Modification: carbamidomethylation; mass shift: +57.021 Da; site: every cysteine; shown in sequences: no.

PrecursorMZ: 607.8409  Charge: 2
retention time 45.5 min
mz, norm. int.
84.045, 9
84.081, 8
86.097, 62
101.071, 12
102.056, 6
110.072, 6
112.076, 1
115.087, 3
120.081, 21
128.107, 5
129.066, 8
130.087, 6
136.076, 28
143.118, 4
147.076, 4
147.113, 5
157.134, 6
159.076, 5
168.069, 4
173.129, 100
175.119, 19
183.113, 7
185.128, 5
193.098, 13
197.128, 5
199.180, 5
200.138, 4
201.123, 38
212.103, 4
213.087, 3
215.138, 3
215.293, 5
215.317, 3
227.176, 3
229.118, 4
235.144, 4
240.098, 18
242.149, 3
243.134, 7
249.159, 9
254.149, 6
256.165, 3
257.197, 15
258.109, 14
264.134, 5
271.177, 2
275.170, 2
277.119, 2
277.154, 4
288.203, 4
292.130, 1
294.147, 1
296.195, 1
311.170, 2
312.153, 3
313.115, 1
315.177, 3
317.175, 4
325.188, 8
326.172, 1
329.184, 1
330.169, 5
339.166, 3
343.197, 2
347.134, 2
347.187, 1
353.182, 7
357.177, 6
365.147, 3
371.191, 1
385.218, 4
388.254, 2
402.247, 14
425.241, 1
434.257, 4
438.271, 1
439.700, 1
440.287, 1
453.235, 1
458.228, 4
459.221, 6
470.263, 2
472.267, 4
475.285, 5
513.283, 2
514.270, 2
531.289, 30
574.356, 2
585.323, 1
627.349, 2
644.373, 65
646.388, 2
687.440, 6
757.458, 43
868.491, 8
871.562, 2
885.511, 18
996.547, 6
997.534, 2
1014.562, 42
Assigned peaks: 175.12: y1, 288.20: y2, 531.29: y4, 644.37: y5, 757.46: y6, 885.51: y7, 243.13: b2, 330.17: b3, 458.23: b4, 271.18: y2-NH3, 513.28: y4-H2O, 627.35: y5-NH3, 868.49: y7-NH3, 434.26: y7-H2O++, 312.15: b3-H2O, 102.06: a1, 215.14: a2, 311.17: internal-LSQ-H2O, 329.18: internal-LSQ, 339.17: internal-LNE-H2O, 357.18: internal-LNE, 470.26: internal-LLNE, 84.05: imm. E-H2O, 86.10: imm. L/I, 101.07: imm. Q
Putative peptide: ELSQLLNEIR, probability 90% / ELSQLLENIR, probability 10%
The peaks leave doubt about the order of one residue pair.
PTMs: none | Molecular formula: C52H91N15O18 | Calculated mass: 1213.6667 Da | Bond coverage: 7 of 9 | Source protein: Keratin-like protein KRT222 (Krt222, Q8CCX5) | Position in protein: 2-11 | Species: Mus musculus | Precursor neutral mass: 1213.667 Da

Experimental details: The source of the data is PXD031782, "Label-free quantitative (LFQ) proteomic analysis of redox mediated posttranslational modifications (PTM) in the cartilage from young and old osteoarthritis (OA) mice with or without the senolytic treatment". The sample is from Mus musculus. Recorded for this sample: strain: C57BL/6; material: knee joint cartilage; health: osteoarthritis (anterior cruciate ligament transection). The protease used was trypsin. What were the spectra measured on? Q Exactive HF.